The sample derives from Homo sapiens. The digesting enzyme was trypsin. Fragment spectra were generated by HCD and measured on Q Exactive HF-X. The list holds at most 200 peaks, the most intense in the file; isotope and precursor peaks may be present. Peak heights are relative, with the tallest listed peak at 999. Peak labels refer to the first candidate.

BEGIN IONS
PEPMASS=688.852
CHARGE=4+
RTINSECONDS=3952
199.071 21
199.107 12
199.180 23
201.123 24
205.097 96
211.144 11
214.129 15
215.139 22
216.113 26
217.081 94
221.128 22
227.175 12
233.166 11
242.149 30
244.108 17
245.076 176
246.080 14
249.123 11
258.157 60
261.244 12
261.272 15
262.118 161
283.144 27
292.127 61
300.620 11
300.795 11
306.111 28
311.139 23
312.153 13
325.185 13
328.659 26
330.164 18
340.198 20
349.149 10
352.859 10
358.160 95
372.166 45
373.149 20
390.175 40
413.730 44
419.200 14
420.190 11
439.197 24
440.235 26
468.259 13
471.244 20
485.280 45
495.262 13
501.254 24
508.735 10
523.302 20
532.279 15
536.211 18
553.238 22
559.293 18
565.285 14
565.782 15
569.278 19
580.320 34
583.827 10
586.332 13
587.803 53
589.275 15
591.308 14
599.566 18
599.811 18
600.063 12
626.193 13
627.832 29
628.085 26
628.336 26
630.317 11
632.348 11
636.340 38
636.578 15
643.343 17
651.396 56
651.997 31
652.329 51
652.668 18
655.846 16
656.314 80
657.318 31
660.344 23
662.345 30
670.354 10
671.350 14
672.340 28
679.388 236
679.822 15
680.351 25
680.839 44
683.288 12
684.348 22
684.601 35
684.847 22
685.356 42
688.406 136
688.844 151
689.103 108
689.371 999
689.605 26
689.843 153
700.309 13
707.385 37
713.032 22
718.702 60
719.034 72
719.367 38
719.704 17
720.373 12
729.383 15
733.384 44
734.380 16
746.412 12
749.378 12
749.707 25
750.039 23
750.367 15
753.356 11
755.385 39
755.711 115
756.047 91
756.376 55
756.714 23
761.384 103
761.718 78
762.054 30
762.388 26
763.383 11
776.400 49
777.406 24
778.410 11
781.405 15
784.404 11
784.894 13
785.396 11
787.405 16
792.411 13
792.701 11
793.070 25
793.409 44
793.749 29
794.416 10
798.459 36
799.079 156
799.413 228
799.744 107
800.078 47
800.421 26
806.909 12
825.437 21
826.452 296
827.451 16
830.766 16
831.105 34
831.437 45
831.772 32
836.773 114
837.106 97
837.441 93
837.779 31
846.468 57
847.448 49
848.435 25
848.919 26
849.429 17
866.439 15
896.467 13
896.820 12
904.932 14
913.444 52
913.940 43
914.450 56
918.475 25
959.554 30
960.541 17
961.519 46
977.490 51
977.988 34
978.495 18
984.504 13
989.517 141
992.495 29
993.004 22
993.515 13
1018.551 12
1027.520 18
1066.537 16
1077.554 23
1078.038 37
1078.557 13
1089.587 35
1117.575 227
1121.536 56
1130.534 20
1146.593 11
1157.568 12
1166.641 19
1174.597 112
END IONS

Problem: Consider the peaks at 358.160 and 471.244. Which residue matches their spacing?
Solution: They sit 113.084 apart, and that matches leucine or isoleucine (L/I) (residue mass 113.084).

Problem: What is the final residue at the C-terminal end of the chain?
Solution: Arginine, R.

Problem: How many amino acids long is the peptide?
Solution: The peptide has 23 residues.

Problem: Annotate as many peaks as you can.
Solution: [(440.235, "y3"), (569.278, "y4"), (656.314, "y5"), (328.659, "y5^2+"), (784.404, "y13^2+"), (848.919, "y14^2+"), (913.444, "y15^2+"), (977.490, "y16^2+"), (651.997, "y16^3+"), (1077.554, "y18^2+"), (718.702, "y18^3+"), (761.384, "y19^3+"), (799.079, "y20^3+"), (599.566, "y20^4+"), (836.773, "y21^3+"), (627.832, "y21^4+"), (245.076, "b2"), (358.160, "b3"), (471.244, "b4"), (992.495, "b17^2+"), (904.932, "y15-17^2+"), (781.405, "b7-18"), (217.081, "a2"), (330.164, "a3"), (684.348, "precursor-18^4+"), (684.601, "precursor-17^4+"), (485.280, "QSRL internal"), (246.080, "b2 M+1"), (599.811, "y20^4+ M+1"), (600.063, "y20^4+ M+2"), (628.085, "y21^4+ M+1"), (628.336, "y21^4+ M+2"), (652.329, "y16^3+ M+1"), (652.668, "y16^3+ M+2"), (657.318, "y5 M+1"), (684.847, "precursor-17^4+ M+1"), (719.034, "y18^3+ M+1"), (719.367, "y18^3+ M+2"), (719.704, "y18^3+ M+3"), (761.718, "y19^3+ M+1"), (762.054, "y19^3+ M+2"), (762.388, "y19^3+ M+3"), (799.413, "y20^3+ M+1"), (799.744, "y20^3+ M+2"), (800.078, "y20^3+ M+3"), (837.106, "y21^3+ M+1"), (837.441, "y21^3+ M+2"), (837.779, "y21^3+ M+3"), (913.940, "y15^2+ M+1"), (914.450, "y15^2+ M+2"), (977.988, "y16^2+ M+1"), (978.495, "y16^2+ M+2"), (993.004, "b17^2+ M+1")]

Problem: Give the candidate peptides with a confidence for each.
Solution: DEILQTVKEEQSRLEQGLSEHQR, 0.99